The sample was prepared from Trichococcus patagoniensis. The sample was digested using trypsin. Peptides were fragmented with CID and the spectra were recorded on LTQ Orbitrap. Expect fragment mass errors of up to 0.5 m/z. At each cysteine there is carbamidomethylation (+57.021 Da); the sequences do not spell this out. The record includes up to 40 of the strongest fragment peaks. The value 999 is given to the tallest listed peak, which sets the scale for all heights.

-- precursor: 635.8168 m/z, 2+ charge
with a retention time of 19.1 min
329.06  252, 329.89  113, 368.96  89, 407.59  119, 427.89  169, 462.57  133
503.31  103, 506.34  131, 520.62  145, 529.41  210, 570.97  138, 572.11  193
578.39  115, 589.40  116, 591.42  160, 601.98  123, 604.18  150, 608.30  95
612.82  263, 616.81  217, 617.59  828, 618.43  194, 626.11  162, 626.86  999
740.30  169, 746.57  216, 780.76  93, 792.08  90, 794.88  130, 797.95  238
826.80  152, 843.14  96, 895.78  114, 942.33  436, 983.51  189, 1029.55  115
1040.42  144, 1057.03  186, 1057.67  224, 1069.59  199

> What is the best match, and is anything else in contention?
NVDPVGTCVGPR
Confidence: near certain

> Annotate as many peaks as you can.
942.33 y9+
529.41 y10++
843.14 b8+
1040.42 y10-NH3+
329.06 b3+ or y3+
626.86 p-H2O++

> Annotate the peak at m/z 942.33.
What appears at m/z 942.33 is y9+, namely the last 9 residues (PVGTCVGPR), charge 1+.